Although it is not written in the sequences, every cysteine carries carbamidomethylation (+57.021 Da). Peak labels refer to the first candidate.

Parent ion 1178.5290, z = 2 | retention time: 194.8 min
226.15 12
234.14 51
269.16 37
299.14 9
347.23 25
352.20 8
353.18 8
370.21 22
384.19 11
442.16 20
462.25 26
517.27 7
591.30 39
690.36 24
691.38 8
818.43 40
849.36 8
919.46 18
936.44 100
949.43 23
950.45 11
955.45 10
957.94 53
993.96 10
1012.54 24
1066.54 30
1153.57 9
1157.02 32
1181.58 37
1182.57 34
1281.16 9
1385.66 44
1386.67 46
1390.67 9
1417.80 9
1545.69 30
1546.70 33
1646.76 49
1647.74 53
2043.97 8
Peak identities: 234.14 y(2) +SK | 347.23 y(3) +I | 462.25 y(4) +D | 591.30 y(5) +E | 690.36 y(6) +V | 818.43 y(8) +GA | 919.46 y(9) +T | 1066.54 y(10) +F | 1181.58 y(11) +D | 1385.66 y(13) +GF | 1545.69 y(14) +C | 1646.76 y(15) +T | 936.44 y(17)++ +PK | 993.96 y(18)++ +D | 226.15 int PK | 1386.67 y(13) 13C
Suggested sequence: (+43.01)-YYDPKTCGFDFTGAVEDISK (probable); alternatively YYDPK(+43.01)TCGFDFTGAVEDISK (outside chance)
Mods: carbamylation on the N-terminus | Formula: C105H150N24O36S | Monoisotopic mass: 2355.0365 Da | Source protein: Aspartate aminotransferase, mitochondrial (GOT2, P00505) | Residues: 181-200 | Measured neutral mass: 2355.043 Da

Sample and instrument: Species of origin: Homo sapiens. Experimental condition: strain: LoVo. Protease for the digest: trypsin. Fragmentation method: HCD.